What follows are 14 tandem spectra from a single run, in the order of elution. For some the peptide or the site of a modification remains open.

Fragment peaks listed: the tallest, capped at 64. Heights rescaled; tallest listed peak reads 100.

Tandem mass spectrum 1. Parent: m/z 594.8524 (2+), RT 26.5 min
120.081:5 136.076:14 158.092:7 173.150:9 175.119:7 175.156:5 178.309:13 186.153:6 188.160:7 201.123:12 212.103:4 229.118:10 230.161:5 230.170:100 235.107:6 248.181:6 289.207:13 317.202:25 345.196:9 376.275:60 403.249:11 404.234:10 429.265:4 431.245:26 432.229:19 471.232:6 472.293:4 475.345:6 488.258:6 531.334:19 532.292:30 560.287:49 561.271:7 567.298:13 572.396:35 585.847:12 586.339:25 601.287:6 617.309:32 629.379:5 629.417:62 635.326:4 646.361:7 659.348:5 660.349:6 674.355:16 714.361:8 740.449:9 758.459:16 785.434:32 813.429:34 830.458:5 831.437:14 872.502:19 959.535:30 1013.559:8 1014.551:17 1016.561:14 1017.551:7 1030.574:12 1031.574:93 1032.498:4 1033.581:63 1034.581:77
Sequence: (tmt)-SNEGPVK(tmt)
Confidence in the match: 99%
Order taken from the database: none
Assignments: {"230.170": "tag ion", "289.207": "a1", "317.202": "b1", "376.275": "y1", "403.249": "a2", "431.245": "b2", "475.345": "y2", "532.292": "a3", "560.287": "b3", "572.396": "y3", "585.847": "prec-H2O^2+", "586.339": "prec-NH3^2+", "617.309": "b4", "629.417": "y4", "714.361": "b5", "740.449": "y5-H2O", "758.459": "y5", "785.434": "a6", "813.429": "b6", "872.502": "y6"}

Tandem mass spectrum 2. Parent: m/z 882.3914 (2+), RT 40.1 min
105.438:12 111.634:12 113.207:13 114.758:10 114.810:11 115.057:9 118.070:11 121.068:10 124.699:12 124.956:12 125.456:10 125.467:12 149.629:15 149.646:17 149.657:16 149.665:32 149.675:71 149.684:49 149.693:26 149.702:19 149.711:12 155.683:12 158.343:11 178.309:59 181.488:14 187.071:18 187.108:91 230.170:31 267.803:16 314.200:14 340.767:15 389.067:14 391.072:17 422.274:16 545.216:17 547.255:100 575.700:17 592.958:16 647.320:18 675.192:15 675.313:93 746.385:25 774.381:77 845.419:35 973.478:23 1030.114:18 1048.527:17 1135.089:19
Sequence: (tmt)-DSDQVAQSDGEESPA
Confidence in the match: 80%
Could also be: other 20%
Assignments: {"187.108": "y2", "230.170": "tag ion", "547.255": "b3", "647.320": "a4", "675.313": "b4", "746.385": "a5", "774.381": "b5", "845.419": "b6", "973.478": "b7"}

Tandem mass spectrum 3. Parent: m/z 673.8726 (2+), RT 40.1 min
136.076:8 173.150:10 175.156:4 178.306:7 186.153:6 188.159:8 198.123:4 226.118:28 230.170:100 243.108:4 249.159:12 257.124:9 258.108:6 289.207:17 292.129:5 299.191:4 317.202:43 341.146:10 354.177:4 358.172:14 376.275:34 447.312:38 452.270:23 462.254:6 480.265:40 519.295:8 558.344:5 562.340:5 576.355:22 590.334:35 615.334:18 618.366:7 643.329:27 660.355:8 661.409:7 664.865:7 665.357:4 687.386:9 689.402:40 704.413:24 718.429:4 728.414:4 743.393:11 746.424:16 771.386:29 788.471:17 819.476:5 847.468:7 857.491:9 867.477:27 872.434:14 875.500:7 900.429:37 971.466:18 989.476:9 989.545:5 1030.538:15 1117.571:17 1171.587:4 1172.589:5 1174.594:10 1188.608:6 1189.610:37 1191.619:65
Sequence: (tmt)-SYYQEAK(tmt)
Confidence in the match: 99%
Order taken from the database: none
Assignments: {"136.076": "imm(Y)", "230.170": "tag ion", "258.108": "QE internal", "289.207": "a1", "292.129": "YQ internal", "317.202": "b1", "376.275": "y1", "447.312": "y2", "452.270": "a2", "462.254": "b2-H2O", "480.265": "b2", "558.344": "y3-H2O", "576.355": "y3", "615.334": "a3", "643.329": "b3", "664.865": "prec-H2O^2+", "665.357": "prec-NH3^2+", "687.386": "y4-NH3", "704.413": "y4", "743.393": "a4", "771.386": "b4", "867.477": "y5", "872.434": "a5", "900.429": "b5", "971.466": "b6", "1030.538": "y6"}

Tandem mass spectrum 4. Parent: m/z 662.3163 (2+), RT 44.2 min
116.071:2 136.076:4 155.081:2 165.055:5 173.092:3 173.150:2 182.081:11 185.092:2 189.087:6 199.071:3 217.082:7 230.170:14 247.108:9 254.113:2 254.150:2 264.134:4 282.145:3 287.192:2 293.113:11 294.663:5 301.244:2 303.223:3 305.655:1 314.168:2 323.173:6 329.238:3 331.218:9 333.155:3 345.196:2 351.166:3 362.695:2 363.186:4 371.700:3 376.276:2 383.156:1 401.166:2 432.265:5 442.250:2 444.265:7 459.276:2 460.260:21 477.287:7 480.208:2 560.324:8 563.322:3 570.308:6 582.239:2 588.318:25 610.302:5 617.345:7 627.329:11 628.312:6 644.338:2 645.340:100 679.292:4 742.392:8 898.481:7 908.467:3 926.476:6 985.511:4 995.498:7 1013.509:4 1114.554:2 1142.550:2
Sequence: (tmt)-TEQGPPSSEY
Confidence in the match: 99%
Order taken from the database: P6-S7
Assignments: {"136.076": "imm(Y)", "155.081": "GP internal", "182.081": "y1", "185.092": "PS internal", "189.087": "SE-CO internal", "199.071": "SE-H2O internal", "217.082": "SE internal", "230.170": "tag ion", "264.134": "PPS-H2O internal", "282.145": "PPS internal", "293.113": "y2-H2O", "303.223": "a1", "331.218": "b1", "401.166": "PSSE internal", "432.265": "a2", "442.250": "b2-H2O", "460.260": "b2", "560.324": "a3", "570.308": "b3-H2O", "582.239": "y5", "588.318": "b3", "617.345": "a4", "627.329": "b4-H2O", "628.312": "b4-NH3", "645.340": "b4", "679.292": "y6", "742.392": "b5", "898.481": "a7", "908.467": "b7-H2O", "926.476": "b7", "985.511": "a8", "995.498": "b8-H2O", "1013.509": "b8", "1114.554": "a9", "1142.550": "b9"}

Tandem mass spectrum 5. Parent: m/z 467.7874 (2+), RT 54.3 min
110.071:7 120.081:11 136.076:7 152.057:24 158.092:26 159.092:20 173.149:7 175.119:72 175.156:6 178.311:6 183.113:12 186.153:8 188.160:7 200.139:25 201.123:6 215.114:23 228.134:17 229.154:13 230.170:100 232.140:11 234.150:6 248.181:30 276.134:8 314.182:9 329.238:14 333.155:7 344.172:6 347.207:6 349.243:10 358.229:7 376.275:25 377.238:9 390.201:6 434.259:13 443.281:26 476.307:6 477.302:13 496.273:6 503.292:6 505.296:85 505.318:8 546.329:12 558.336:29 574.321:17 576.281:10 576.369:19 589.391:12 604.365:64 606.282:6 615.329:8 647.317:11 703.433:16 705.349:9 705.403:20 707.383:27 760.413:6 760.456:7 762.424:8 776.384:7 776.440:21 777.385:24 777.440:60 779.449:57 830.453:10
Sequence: (tmt)-FGAVVGR
Confidence in the match: 98%
Order taken from the database: none
Assignments: {"120.081": "imm(F)", "158.092": "y1-NH3", "175.119": "y1", "215.114": "y2-NH3", "228.134": "GAV internal", "230.170": "tag ion", "232.140": "y2", "314.182": "y3-NH3", "349.243": "a1", "377.238": "b1", "434.259": "b2", "477.302": "a3", "505.296": "b3", "558.336": "y6", "576.369": "a4", "604.365": "b4", "703.433": "b5", "760.456": "b6"}

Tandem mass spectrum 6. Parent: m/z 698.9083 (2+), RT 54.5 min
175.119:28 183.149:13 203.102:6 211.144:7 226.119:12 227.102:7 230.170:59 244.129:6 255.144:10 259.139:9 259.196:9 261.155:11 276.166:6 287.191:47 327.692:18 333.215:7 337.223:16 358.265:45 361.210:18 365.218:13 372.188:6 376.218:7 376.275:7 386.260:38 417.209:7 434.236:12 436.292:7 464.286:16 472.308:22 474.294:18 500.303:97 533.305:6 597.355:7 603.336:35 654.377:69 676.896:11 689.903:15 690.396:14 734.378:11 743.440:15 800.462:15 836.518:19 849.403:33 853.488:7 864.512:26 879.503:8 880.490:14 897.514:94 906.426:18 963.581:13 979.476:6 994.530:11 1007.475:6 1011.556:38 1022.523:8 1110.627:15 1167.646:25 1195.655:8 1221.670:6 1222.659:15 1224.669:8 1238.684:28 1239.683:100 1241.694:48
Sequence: (tmt)-GVNPGPIVGTTR
Confidence in the match: 99%
Order taken from the database: P6-I7, G9-T10
Assignments: {"175.119": "y1", "183.149": "PI-CO internal", "203.102": "TT internal", "211.144": "PI internal", "230.170": "tag ion", "259.139": "y2-NH3", "259.196": "a1", "276.166": "y2", "287.191": "b1", "358.265": "a2", "365.218": "PGPI internal", "386.260": "b2", "417.209": "y4-NH3", "434.236": "y4", "464.286": "PGPIV internal", "472.308": "a3", "500.303": "b3", "533.305": "y5", "597.355": "b4", "654.377": "b5", "689.903": "prec-H2O^2+", "690.396": "prec-NH3^2+", "743.440": "y7", "800.462": "y8", "836.518": "a7", "864.512": "b7", "879.503": "y9-H2O", "880.490": "y9-NH3", "897.514": "y9", "963.581": "b8", "994.530": "y10-NH3", "1011.556": "y10", "1110.627": "y11"}

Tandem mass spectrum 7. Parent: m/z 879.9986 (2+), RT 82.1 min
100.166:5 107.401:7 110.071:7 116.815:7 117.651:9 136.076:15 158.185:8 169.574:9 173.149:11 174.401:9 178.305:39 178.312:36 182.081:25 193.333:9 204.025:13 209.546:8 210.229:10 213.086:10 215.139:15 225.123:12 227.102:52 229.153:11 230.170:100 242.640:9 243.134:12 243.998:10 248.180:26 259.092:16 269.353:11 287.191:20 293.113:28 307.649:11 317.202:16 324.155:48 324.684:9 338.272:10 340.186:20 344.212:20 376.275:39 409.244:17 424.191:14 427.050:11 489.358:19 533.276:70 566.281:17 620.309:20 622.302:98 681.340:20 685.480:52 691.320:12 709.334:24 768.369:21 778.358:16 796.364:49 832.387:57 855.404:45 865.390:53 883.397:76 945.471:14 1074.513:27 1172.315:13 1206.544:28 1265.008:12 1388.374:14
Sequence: (tmt)-STDSPDLEPVLK(tmt)
Confidence in the match: 99%
Order taken from the database: T2-D3, P5-D6, P9-V10
Assignments: {"230.170": "tag ion", "317.202": "b1", "340.186": "LEP internal", "376.275": "y1", "489.358": "y2", "533.276": "b3", "620.309": "b4", "685.480": "y4", "832.387": "b6", "945.471": "b7", "1074.513": "b8"}

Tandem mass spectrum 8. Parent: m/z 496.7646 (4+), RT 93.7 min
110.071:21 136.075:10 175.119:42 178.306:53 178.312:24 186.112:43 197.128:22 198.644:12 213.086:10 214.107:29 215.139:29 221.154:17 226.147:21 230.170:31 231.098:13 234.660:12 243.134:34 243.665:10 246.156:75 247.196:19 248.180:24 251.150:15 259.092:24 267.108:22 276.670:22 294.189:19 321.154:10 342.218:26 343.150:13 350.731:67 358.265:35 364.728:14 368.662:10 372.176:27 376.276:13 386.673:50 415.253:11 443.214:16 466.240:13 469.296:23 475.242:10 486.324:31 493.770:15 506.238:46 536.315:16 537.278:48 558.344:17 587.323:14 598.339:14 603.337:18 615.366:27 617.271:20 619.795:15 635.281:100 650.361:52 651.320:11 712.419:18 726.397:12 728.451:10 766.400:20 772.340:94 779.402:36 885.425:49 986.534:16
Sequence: (tmt)-KQELEEILHEMEAR
Confidence in the match: 85%
Could also be: K(tmt)QELEEILHEMEAR 10%
Order taken from the database: M11-E12
Assignments (first sequence): {"110.071": "imm(H)", "175.119": "y1", "215.139": "EL-CO internal", "230.170": "tag ion", "231.098": "EE-CO internal", "234.660": "b2-H2O^2+", "243.134": "EL internal", "243.665": "b2^2+", "246.156": "y2", "251.150": "LH internal", "259.092": "EE internal", "267.108": "HE internal", "358.265": "b1", "364.728": "b4^2+", "372.176": "ELE internal", "386.673": "y6^2+", "443.214": "y7^2+", "469.296": "b2-NH3", "486.324": "b2", "493.770": "b6^2+", "506.238": "y4", "598.339": "b3-NH3", "615.366": "b3", "617.271": "y5-H2O", "619.795": "y10-H2O^2+", "635.281": "y5", "728.451": "b4", "772.340": "y6", "885.425": "y7", "986.534": "b6"}

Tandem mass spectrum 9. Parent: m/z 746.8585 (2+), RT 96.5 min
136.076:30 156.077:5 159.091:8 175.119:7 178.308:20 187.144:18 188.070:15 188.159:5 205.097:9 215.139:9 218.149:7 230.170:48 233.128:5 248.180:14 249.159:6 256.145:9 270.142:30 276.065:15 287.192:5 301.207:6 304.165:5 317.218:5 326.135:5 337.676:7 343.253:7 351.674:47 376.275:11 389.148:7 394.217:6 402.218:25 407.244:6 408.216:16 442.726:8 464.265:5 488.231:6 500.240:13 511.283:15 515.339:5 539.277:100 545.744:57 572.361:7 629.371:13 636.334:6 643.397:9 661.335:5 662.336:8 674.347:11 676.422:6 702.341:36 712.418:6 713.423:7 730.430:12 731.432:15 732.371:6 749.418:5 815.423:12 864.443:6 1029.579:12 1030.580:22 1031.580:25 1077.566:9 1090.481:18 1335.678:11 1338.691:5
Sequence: (tmt)-GDHYLC(cam)DVVW
Confidence in the match: 99%
Order taken from the database: none
Assignments: {"136.076": "imm(Y)", "159.091": "imm(W)", "205.097": "y1", "230.170": "tag ion", "287.192": "b1", "304.165": "y2", "389.148": "LC(cam)D internal", "402.218": "b2", "408.216": "b5^2+", "488.231": "b6^2+", "511.283": "a3", "539.277": "b3", "545.744": "b7^2+", "674.347": "a4", "702.341": "b4", "815.423": "b5", "1090.481": "b7"}

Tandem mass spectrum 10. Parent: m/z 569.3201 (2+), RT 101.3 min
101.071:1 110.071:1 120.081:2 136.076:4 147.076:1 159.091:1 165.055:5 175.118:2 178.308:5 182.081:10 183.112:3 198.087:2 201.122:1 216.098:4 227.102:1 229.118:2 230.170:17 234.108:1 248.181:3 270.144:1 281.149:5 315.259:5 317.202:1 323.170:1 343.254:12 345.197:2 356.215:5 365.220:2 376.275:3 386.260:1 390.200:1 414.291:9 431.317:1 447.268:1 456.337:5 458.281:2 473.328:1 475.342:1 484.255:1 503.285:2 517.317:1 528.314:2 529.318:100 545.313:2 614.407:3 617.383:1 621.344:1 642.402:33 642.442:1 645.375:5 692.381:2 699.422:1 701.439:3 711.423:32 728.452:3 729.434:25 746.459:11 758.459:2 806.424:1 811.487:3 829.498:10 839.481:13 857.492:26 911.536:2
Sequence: (tmt)-IADISQVY
Confidence in the match: 99%
Order taken from the database: none
Assignments: {"101.071": "imm(Q)", "136.076": "imm(Y)", "182.081": "y1", "183.112": "IS-H2O internal", "198.087": "SQ-H2O internal", "201.122": "IS internal", "216.098": "SQ internal", "229.118": "DI internal", "230.170": "tag ion", "281.149": "y2", "315.259": "a1", "343.254": "b1", "414.291": "b2", "529.318": "b3", "614.407": "a4", "642.402": "b4", "701.439": "a5", "711.423": "b5-H2O", "729.434": "b5", "829.498": "a6", "839.481": "b6-H2O", "857.492": "b6"}

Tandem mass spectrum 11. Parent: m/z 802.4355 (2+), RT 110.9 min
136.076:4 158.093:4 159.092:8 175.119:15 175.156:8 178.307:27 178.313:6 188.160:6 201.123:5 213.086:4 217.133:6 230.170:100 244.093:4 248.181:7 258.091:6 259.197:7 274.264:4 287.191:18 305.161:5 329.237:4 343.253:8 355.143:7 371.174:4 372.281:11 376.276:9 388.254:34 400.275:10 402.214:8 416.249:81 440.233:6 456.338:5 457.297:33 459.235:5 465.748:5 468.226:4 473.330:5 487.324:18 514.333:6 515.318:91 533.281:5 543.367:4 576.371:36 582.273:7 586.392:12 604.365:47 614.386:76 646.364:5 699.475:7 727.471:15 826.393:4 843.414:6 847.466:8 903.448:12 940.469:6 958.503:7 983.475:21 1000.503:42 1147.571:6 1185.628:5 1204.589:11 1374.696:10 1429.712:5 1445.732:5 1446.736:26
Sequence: (tmt)-GLGFPPC(cam)LGGPFR
Confidence in the match: 99%
Order taken from the database: P6-C7, P11-F12
Assignments: {"158.093": "y1-NH3", "175.119": "y1", "230.170": "tag ion", "259.197": "a1", "287.191": "b1", "305.161": "y2-NH3", "355.143": "PPC(cam) internal", "371.174": "PC(cam)L internal", "372.281": "a2", "400.275": "b2", "402.214": "y3-NH3", "457.297": "b3", "459.235": "y4-NH3", "468.226": "PPC(cam)L internal", "533.281": "y5", "576.371": "a4", "582.273": "PPC(cam)LGG internal", "604.365": "b4", "646.364": "y6", "903.448": "y8", "958.503": "b7", "983.475": "y9-NH3", "1000.503": "y9", "1147.571": "y10", "1185.628": "b10", "1204.589": "y11"}

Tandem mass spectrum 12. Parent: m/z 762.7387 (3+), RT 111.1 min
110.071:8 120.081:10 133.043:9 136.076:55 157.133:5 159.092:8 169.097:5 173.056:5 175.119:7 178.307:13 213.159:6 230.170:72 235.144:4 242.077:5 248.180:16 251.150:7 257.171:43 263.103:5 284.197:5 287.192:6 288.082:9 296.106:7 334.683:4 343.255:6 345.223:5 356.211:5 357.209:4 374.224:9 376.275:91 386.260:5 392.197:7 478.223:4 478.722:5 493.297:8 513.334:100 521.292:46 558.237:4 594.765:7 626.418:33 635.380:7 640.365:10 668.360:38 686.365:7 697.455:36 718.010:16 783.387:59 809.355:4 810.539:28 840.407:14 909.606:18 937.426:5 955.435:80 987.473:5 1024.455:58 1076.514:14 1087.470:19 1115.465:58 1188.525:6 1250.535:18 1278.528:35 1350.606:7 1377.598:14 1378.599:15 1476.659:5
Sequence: (tmt)-GSFFDGDC(cam)YVVLAIHK(tmt)
Confidence in the match: 99%
Order taken from the database: none
Assignments: {"110.071": "imm(H)", "120.081": "imm(F)", "133.043": "imm(C(cam))", "136.076": "imm(Y)", "173.056": "DG internal", "213.159": "VL internal", "230.170": "tag ion", "251.150": "IH internal", "257.171": "y2^2+", "263.103": "FD internal", "284.197": "VLA internal", "287.192": "b1", "288.082": "DGD internal", "356.211": "b2-H2O", "374.224": "b2", "376.275": "y1", "493.297": "a3", "513.334": "y2", "521.292": "b3", "626.418": "y3", "640.365": "a4", "668.360": "b4", "697.455": "y4", "783.387": "b5", "810.539": "y5", "840.407": "b6", "909.606": "y6", "937.426": "b7-H2O", "955.435": "b7", "1087.470": "a8", "1115.465": "b8", "1250.535": "a9", "1278.528": "b9", "1377.598": "b10", "1378.599": "b10 iso1", "1476.659": "b11"}

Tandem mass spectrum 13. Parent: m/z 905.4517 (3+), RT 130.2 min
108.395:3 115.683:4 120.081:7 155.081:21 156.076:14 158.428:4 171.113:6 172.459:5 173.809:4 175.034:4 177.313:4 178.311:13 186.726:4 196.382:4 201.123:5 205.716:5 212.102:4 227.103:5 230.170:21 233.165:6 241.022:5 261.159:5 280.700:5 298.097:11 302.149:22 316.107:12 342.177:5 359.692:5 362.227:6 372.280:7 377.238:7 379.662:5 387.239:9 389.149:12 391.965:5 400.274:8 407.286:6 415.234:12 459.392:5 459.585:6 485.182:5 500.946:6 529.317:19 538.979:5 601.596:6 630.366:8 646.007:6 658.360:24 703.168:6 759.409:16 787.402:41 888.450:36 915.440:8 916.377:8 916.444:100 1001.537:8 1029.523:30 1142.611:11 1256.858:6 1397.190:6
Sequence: (tmt)-GIEEEEILPGFILC(cam)DLNNLC(cam)H
Confidence in the match: 90%
Order taken from the database: G1-I2, P9-L19
Assignments: {"120.081": "imm(F)", "155.081": "PG internal", "156.076": "y1", "230.170": "tag ion", "233.165": "FI-CO internal", "261.159": "FI internal", "298.097": "y2-H2O", "302.149": "PGF internal", "316.107": "y2", "342.177": "LNN internal", "372.280": "a2", "389.149": "LC(cam)D internal", "400.274": "b2", "415.234": "LPGF internal", "529.317": "b3", "630.366": "a4", "658.360": "b4", "759.409": "a5", "787.402": "b5", "888.450": "a6", "916.444": "b6", "1001.537": "a7", "1029.523": "b7", "1142.611": "b8"}

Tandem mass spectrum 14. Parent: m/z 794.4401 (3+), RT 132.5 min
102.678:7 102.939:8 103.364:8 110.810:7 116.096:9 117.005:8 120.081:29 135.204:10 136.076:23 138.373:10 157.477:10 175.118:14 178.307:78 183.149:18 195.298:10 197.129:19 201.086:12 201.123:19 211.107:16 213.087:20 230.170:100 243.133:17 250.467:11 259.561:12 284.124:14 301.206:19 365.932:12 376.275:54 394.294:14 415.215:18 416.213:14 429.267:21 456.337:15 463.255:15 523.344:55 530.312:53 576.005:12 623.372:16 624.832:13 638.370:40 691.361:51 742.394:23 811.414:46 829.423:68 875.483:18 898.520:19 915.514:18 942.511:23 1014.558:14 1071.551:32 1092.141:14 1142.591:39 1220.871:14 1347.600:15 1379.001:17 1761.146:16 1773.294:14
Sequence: (tmt)-AQTPDSLEAILDFLDFK(tmt)
Confidence in the match: 99%
Order taken from the database: P4-D5, I10-D12, F13-L14
Assignments: {"120.081": "imm(F)", "230.170": "tag ion", "301.206": "b1", "376.275": "y1", "429.267": "b2", "523.344": "y2", "530.312": "b3", "638.370": "y3", "742.394": "b5", "811.414": "b6-H2O", "829.423": "b6", "898.520": "y5", "942.511": "b7", "1071.551": "b8", "1142.591": "b9"}

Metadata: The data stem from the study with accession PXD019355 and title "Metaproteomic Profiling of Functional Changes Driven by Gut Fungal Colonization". The sample material stems from Mus musculus. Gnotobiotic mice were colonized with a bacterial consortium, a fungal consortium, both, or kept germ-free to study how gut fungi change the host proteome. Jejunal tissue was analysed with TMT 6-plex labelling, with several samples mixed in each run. Experimental condition: material: jejunal tissue. Cleaved with trypsin. Spectra were recorded on Orbitrap Fusion Lumos using HCD fragmentation.